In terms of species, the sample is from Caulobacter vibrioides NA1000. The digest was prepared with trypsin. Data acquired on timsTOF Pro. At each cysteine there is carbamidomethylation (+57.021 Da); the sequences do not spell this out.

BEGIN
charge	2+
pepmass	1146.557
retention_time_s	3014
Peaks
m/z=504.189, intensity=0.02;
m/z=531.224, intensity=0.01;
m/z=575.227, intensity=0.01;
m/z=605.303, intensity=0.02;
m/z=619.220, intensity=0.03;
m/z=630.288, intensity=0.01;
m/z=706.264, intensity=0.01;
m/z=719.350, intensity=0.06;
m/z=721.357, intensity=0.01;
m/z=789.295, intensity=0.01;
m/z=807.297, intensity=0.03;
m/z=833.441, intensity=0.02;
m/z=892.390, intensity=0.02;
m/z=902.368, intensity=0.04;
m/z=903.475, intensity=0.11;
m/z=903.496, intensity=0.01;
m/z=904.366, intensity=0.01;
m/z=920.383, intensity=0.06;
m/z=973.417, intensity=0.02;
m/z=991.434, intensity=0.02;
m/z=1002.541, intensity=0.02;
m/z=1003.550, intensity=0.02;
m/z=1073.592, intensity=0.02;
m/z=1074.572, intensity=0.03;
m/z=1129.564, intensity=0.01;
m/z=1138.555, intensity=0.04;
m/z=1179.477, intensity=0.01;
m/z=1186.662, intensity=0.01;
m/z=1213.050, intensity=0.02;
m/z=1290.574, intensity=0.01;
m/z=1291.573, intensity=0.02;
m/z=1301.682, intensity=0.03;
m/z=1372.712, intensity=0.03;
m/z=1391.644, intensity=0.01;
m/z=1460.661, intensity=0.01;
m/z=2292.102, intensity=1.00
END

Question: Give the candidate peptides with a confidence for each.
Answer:
#1 SGETEDSTIADLAVALNCGQIK, confident

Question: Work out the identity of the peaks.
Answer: 504.189 -> b5 | 605.303 -> y5 | 619.220 -> b6 | 706.264 -> b7 | 719.350 -> y6 | 789.295 -> b8-H2O | 807.297 -> b8 | 892.390 -> a9 | 902.368 -> b9-H2O | 903.475 -> y8 | 920.383 -> b9 | 973.417 -> b10-H2O | 991.434 -> b10 | 1002.541 -> y9 | 1003.550 -> y9 iso1 | 1073.592 -> y10 | 1186.662 -> y11 | 1290.574 -> b13 | 1291.573 -> b13 iso1 | 1301.682 -> y12 | 1372.712 -> y13 | 1460.661 -> b15 | 2292.102 -> p